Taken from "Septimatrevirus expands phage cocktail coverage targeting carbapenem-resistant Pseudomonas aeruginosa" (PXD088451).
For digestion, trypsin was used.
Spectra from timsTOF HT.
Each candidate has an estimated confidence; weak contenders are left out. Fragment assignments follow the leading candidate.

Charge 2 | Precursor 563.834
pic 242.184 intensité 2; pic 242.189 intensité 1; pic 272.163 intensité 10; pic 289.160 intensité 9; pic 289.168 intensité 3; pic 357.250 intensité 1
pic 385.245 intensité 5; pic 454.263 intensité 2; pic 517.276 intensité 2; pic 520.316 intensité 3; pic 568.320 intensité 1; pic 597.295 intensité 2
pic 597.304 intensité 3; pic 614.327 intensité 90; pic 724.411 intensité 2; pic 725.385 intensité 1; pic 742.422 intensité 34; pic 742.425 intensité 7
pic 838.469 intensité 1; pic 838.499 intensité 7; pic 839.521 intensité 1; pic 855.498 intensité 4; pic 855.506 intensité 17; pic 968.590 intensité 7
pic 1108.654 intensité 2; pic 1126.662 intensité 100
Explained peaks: internal LK (242.189), b3 (272.163), y2 (289.160), a4 (357.250), b4 (385.245), y4 (517.276), y9++ (520.316), y5-NH3 (597.295), y5 (614.327), y6-H2O (724.411), y6 (742.422), b8 (838.499), y7 (855.506), y8 (968.590), precursor (1126.662)
What it could be:
#1 SALLKPLDNR (near certain)
Modifications: none
Formula: C49H87N15O15
Bond coverage: 7 of 9
Residues whose order the peaks leave open: L7-D8, N9-R10